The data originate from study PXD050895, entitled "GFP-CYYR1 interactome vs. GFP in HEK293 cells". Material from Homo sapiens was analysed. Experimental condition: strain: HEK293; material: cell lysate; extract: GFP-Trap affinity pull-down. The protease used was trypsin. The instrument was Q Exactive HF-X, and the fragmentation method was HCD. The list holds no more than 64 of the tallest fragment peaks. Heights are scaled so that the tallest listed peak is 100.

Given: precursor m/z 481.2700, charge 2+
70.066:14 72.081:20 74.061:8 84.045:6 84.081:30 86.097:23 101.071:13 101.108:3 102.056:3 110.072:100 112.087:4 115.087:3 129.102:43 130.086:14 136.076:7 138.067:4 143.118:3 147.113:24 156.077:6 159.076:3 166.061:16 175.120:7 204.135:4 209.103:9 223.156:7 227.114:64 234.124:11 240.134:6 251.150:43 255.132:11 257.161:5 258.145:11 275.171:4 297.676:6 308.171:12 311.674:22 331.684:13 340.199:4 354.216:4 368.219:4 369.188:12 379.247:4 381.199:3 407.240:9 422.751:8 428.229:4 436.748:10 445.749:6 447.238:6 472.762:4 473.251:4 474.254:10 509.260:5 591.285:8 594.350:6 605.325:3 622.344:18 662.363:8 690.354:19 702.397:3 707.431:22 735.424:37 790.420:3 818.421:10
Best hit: RSHQLIHA, good
Modifications: none
Elemental formula: C41H68N16O11
Theoretical neutral mass: 960.5253 Da
Mass error: +0.1 ppm
Share of listed intensity explained: 46%
Backbone bonds with an ion: 5 of 7
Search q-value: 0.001
Measured neutral mass: 960.525 Da
Termini: one end was not made by the enzyme
Ion assignments: 84.045 [immonium Q-NH3], 86.097 [immonium L/I], 101.071 [immonium Q], 110.072 [immonium H], 112.087 [immonium R-NH3], 209.103 [y2-H2O], 227.114 [y2], 255.132 [b4++], 311.674 [b5++], 340.199 [y3], 368.219 [b6++], 381.199 [b3], 428.229 [b7-NH3++], 436.748 [b7++], 472.762 [precursor-NH3++], 509.260 [b4], 594.350 [a5], 605.325 [b5-NH3], 622.344 [b5], 707.431 [a6], 735.424 [b6]